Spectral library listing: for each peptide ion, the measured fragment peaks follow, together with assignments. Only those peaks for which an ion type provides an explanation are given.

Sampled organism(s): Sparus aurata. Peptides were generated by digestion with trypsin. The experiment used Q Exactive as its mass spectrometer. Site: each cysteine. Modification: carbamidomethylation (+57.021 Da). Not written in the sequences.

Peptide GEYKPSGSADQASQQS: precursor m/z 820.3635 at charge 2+
1406.6237 ... 13 = b14
1278.5558 ... 10 = b13
1260.5463 ... 6 = b13-H2O
1191.5348 ... 24 = b12
1162.4939 ... 15 = y12
1120.4904 ... 17 = b11
992.4297 ... 22 = b10
877.4037 ... 9 = b9
806.3701 ... 14 = b8
515.2089 ... 17 = internal-PSGSAD
478.2300 ... 8 = b4
460.2183 ... 7 = b4-H2O
449.1996 ... 7 = y4
432.1727 ... 11 = y4-NH3
415.1933 ... 9 = internal-QASQ
362.1671 ... 8 = y3
350.1341 ... 11 = b3
345.1405 ... 14 = y3-NH3
344.1564 ... 43 = y3-H2O
292.1652 ... 38 = internal-YK
287.1341 ... 6 = internal-QAS
269.1247 ... 5 = internal-QAS-H2O
257.1244 ... 11 = internal-QQ
244.0930 ... 7 = internal-DQ
234.1084 ... 43 = y2
217.0818 ... 45 = y2-NH3
216.0979 ... 100 = y2-H2O
187.0713 ... 10 = b2
159.0763 ... 11 = a2
136.0758 ... 49 = immonium Y
Match confidence: 0.99

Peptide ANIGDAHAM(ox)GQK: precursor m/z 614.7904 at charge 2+
1043.4911 ... 6 = y10
930.4092 ... 30 = y9
873.3817 ... 7 = y8
866.4116 ... 27 = y9-CH4SO
758.3600 ... 7 = y7
694.3629 ... 9 = y7-CH4SO
687.3256 ... 5 = y6
623.3261 ... 10 = y6-CH4SO
582.7913 ... 11 = prec-CH4SO²⁺
550.2650 ... 18 = y5
522.2516 ... 17 = y10²⁺
490.2526 ... 7 = y10-CH4SO²⁺
486.2666 ... 10 = y5-CH4SO
479.2283 ... 8 = y4
465.7104 ... 9 = y9²⁺
433.7076 ... 5 = y9-CH4SO²⁺
415.2303 ... 7 = y4-CH4SO
379.6835 ... 8 = y7²⁺
332.1946 ... 7 = y3
286.1390 ... 5 = internal-IGD
271.1773 ... 4 = a3
228.1343 ... 5 = internal-NI
200.1395 ... 13 = internal-NI-CO
186.0877 ... 100 = b2
169.0611 ... 16 = b2-NH3
158.0932 ... 5 = a2
147.1130 ... 11 = y1
130.0867 ... 5 = y1-NH3
129.1026 ... 15 = y1-H2O
110.0717 ... 4 = immonium H
86.0972 ... 31 = immonium L/I
Match confidence: 0.99